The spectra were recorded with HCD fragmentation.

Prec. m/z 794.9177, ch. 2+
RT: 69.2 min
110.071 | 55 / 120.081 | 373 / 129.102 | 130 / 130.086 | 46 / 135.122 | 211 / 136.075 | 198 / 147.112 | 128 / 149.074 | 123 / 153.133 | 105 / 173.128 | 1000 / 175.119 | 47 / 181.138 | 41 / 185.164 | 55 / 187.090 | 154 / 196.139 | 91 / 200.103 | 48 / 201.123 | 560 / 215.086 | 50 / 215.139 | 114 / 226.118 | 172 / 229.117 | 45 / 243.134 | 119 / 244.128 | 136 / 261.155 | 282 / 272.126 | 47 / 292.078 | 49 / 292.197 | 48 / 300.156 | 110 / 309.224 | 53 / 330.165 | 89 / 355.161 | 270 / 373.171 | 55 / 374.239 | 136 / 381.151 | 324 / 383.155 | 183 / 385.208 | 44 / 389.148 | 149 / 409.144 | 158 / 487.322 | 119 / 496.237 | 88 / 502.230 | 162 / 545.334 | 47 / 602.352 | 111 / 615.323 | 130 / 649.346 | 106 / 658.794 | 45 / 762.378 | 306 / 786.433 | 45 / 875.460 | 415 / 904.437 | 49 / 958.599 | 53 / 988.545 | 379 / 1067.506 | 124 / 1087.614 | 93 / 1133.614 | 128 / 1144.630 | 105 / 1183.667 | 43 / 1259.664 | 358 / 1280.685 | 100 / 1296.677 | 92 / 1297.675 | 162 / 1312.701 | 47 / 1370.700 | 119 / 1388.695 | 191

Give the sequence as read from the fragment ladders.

Precursor m/z = 794.9177, charge = 2+, neutral mass = 1587.821 Da.

y series read C-terminus first; origin at water plus a proton (19.018):
y1 147.112: +128.094 = K
y2 261.155: +114.043 = N
y3 374.239: +113.084 = L/I
y4 487.322: +113.083 = L/I
y5 602.352: +115.030 = D
y6 762.378: +160.026 = C(+57.02)
y7 875.460: +113.082 = L/I
y8 988.545: +113.085 = L/I
y9 1087.614: +99.069 = V
y10 1144.630: +57.016 = G
y11 1259.664: +115.034 = a gap consistent with D
y12 1388.695: +129.031 = E
Going from the last y ion to the whole peptide (MH+): 200.13 = a gap consistent with L/I + S, or T + V

b series | from N-terminus | start H+ (1.007):
b2 201.123: +200.116 = a gap consistent with L/I + S, or T + V
b3 330.165: +129.042 = E

These steps get as far as [gap 200.116]E[gap 115.034]GVLLC(cam)DLLNK, leaving the gaps open. I and L are not distinguished.

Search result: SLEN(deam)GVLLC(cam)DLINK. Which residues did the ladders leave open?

The gap of 200.116 is SL, calculated 200.116.
The gap of 115.034 is N(deam), calculated 115.027.
The peptide's calculated mass is 1587.818 Da.

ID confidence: 0.99
Peak assignments: a2 = 173.128, b2 = 201.123, y7 = 875.460, y8 = 988.545, y11 = 1259.664, y6 = 762.378, y2 = 261.155, y12 = 1388.695, int LLC(cam)D = 502.230, int LC(cam)D = 389.148, y2-17 = 244.128, y3 = 374.239, y1-18 = 129.102, y1 = 147.112, int LE = 243.134, y12-18 = 1370.700, y4 = 487.322, int LE-28 = 215.139, y5 = 602.352, y10 = 1144.630, y9 = 1087.614, b3 = 330.165, int N(deam)GV = 272.126, y1-17 = 130.086, int DL = 229.117, int N(deam)GVL = 385.208